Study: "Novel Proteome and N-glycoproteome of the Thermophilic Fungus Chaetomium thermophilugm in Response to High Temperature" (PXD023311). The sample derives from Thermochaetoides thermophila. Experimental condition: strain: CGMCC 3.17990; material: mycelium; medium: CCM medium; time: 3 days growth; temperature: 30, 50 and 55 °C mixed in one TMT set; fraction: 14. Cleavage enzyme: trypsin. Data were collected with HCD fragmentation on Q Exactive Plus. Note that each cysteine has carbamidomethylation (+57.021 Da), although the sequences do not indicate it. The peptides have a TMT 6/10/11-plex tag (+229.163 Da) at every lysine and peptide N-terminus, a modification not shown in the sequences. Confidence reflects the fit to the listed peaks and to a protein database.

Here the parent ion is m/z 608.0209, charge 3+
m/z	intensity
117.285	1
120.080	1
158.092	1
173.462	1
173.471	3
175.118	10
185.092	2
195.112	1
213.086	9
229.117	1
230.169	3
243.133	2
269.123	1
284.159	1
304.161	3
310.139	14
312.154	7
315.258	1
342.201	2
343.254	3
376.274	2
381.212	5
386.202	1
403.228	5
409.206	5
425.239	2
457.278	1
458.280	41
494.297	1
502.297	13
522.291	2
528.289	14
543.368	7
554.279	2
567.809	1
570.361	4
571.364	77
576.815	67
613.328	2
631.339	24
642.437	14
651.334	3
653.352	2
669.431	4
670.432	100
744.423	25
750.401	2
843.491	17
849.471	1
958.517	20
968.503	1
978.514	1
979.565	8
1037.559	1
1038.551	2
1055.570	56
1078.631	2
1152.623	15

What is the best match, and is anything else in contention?
  LDLVPPDVLEVVER, high

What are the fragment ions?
[(670.432, "b4"), (571.364, "b3"), (576.815, "y10^2"), (1055.570, "y9"), (458.280, "b2"), (744.423, "y6"), (631.339, "y5"), (958.517, "y8"), (843.491, "y7"), (1152.623, "y10"), (528.289, "y9^2"), (310.139, "int. PPD"), (642.437, "a4"), (502.297, "y4"), (175.118, "y1"), (213.086, "int. PD"), (979.565, "b7"), (312.154, "int. PDV"), (543.368, "a3"), (409.206, "int. VPPD"), (403.228, "y3"), (343.254, "b1"), (304.161, "y2"), (651.334, "int. PPDVLE"), (230.169, "cleaved tag"), (554.279, "int. PDVLE"), (243.133, "int. LE"), (522.291, "int. PPDVL"), (1078.631, "b8"), (613.328, "y5-H2O"), (1038.551, "y9-NH3"), (342.201, "int. VLE"), (185.092, "int. PD-CO"), (653.352, "int. PDVLEV"), (425.239, "int. DLVP"), (567.809, "y10-H2O^2"), (315.258, "a1"), (229.117, "int. DL"), (1037.559, "y9-H2O"), (195.112, "int. PP"), (158.092, "y1-NH3"), (386.202, "y3-NH3")]

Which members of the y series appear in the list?
y1, y2, y3, y4, y5, y6, y7, y8, y9 and y10.

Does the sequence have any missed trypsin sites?
None.

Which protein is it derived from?
Chromatin modification-related protein (CTHT_0006750, G0RYH9, Chaetomium thermophilum), residues 138 to 151.